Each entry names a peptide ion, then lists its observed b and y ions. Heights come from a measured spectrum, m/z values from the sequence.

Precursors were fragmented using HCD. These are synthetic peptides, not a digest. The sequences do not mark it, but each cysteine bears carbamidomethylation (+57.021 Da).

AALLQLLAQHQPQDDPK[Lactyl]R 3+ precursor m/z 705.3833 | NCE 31
(143.081,392) (b2)
(175.119,363) (y1)
(256.166,1000) (b3)
(369.250,329) (b4)
(375.235,13) (y2)
(464.230,132) (y7^2+)
(472.288,940) (y3)
(497.308,114) (b5)
(528.259,56) (y8^2+)
(587.315,168) (y4)
(596.789,183) (y9^2+)
(610.392,81) (b6)
(696.337,249) (y11^2+)
(723.476,62) (b7)
(752.879,276) (y12^2+)
(809.421,299) (y13^2+)
(830.400,73) (y6)
(873.450,310) (y14^2+)
(927.453,973) (y7)
(929.992,246) (y15^2+)
(1055.512,187) (y8)
(1059.631,11) (b10)
(1187.690,25) (b11)
(1192.571,175) (y9)
(1320.629,48) (y10)
(1391.666,79) (y11)
(1504.750,5) (y12)

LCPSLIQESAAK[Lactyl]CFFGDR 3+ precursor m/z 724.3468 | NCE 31
(145.577,4) (y2^2+)
(175.119,1000) (y1)
(290.146,27) (y2)
(321.156,42) (y5^2+)
(347.167,222) (y3)
(458.207,313) (b4)
(494.236,231) (y4)
(572.266,29) (y9^2+)
(641.304,216) (y5)
(800.875,90) (y13^2+)
(801.335,83) (y6)
(839.402,26) (b14^2+)
(900.933,346) (y15^2+)
(1028.508,23) (b9)
(1029.475,70) (y17^2+)
(1072.488,8) (y8)
(1099.545,14) (b10)
(1143.525,13) (y9)

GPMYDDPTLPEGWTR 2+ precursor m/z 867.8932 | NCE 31
(155.081,649) (b2)
(175.119,491) (y1)
(276.167,285) (y2)
(286.122,302) (b3)
(429.727,9) (y7^2+)
(449.185,128) (b4)
(462.246,14) (y3)
(519.267,136) (y4)
(528.777,21) (y9^2+)
(564.212,115) (b5)
(648.310,9) (y5)
(679.239,95) (b6)
(745.363,812) (y6)
(776.292,6) (b7)
(839.383,8) (y14^2+)
(858.447,36) (y7)
(959.495,101) (y8)
(990.424,72) (b9)
(1056.547,1000) (y9)
(1087.476,22) (b10)
(1171.574,105) (y10)
(1286.601,182) (y11)
(1449.664,28) (y12)
(1580.705,8) (y13)

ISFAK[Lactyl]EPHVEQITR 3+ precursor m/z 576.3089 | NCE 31
(175.119,186) (y1)
(201.123,699) (b2)
(276.167,49) (y2)
(348.192,54) (b3)
(373.214,11) (y6^2+)
(374.697,2) (b6^2+)
(389.251,42) (y3)
(419.229,237) (b4)
(423.224,48) (b7^2+)
(441.743,177) (y7^2+)
(490.270,700) (y8^2+)
(517.309,105) (y4)
(554.791,65) (y9^2+)
(605.809,13) (b10^2+)
(619.345,3) (b5)
(646.352,262) (y5)
(654.849,353) (y10^2+)
(690.367,499) (y11^2+)
(726.380,14) (b12^2+)
(745.420,298) (y6)
(748.388,13) (b6)
(763.902,493) (y12^2+)
(807.418,476) (y13^2+)
(882.479,118) (y7)
(979.532,1000) (y8)
(1108.575,237) (y9)
(1308.691,50) (y10)
(1338.669,10) (b11)
(1379.728,30) (y11)

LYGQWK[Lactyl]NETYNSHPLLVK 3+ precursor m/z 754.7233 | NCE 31
(147.113,764) (y1)
(246.181,459) (y2)
(277.155,907) (b2)
(334.176,252) (b3)
(353.734,15) (y6^2+)
(359.265,143) (y3)
(397.250,142) (y7^2+)
(454.272,4) (y8^2+)
(462.235,215) (b4)
(472.349,35) (y4)
(535.803,58) (y9^2+)
(569.402,1000) (y5)
(586.327,97) (y10^2+)
(648.314,165) (b5)
(650.848,36) (y11^2+)
(678.317,7) (b10^2+)
(706.461,109) (y6)
(707.870,185) (y12^2+)
(735.338,145) (b11^2+)
(793.493,143) (y7)
(807.928,426) (y13^2+)
(847.384,9) (b13^2+)
(848.430,91) (b6)
(900.968,372) (y14^2+)
(907.536,402) (y8)
(952.452,92) (b15^2+)
(964.997,14) (y15^2+)
(993.508,474) (y16^2+)
(1058.529,29) (b17^2+)
(1070.599,454) (y9)
(1075.039,28) (y17^2+)
(1171.647,336) (y10)
(1192.563,4) (b9)
(1300.690,156) (y11)
(1414.733,262) (y12)
(1614.849,82) (y13)
(1800.928,6) (y14)

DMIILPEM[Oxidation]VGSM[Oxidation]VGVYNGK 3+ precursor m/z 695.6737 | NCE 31
(147.113,73) (y1)
(204.134,199) (y2)
(247.075,1000) (b2)
(318.177,176) (y3)
(360.159,615) (b3)
(368.703,36) (y7^2+)
(473.243,191) (b4)
(481.241,463) (y4)
(485.737,44) (y9^2+)
(580.309,74) (y5)
(586.327,75) (b5)
(637.330,369) (y6)
(736.399,118) (y7)
(750.347,328) (y14^2+)
(806.889,59) (y15^2+)
(883.434,34) (y8)
(970.466,41) (y9)
(985.493,5) (y18^2+)
(1027.488,215) (y10)
(1115.547,41) (b10)
(1126.556,132) (y11)
(1349.615,16) (b12)
(1499.687,24) (y14)

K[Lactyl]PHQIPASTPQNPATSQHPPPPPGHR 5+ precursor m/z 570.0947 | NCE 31
(175.119,999) (y1)
(233.630,25) (y4^2+)
(282.150,507) (b4^2+)
(298.176,44) (b2)
(311.171,97) (b8^3+)
(330.682,169) (y6^2+)
(331.179,179) (y9^3+)
(338.692,270) (b5^2+)
(379.209,113) (y7^2+)
(387.219,405) (b6^2+)
(422.737,167) (b7^2+)
(427.735,323) (y8^2+)
(435.235,312) (b3)
(436.558,156) (y12^3+)
(457.905,40) (b12^3+)
(466.252,406) (y4)
(466.253,406) (b8^2+)
(492.588,429) (y14^3+)
(516.777,211) (b9^2+)
(560.294,35) (y10^2+)
(563.294,562) (b4)
(563.305,562) (y5)
(573.289,34) (y16^3+)
(605.640,141) (y17^3+)
(629.333,30) (b11^2+)
(654.334,607) (y12^2+)
(660.358,515) (y6)
(676.378,562) (b5)
(686.354,209) (b12^2+)
(689.852,289) (y13^2+)
(697.352,143) (b19^3+)
(724.363,172) (y21^3+)
(738.379,1000) (y14^2+)
(757.410,284) (y7)
(795.400,473) (y15^2+)
(844.468,230) (b7)
(854.463,809) (y8)
(859.430,34) (y16^2+)
(864.439,64) (b16^2+)
(891.449,164) (b25^3+)
(907.956,33) (y17^2+)
(931.500,102) (b8)
(958.480,72) (y18^2+)
(991.522,19) (y9)
(1032.547,93) (b9)
(1206.612,62) (y23^2+)
(1206.613,62) (y11)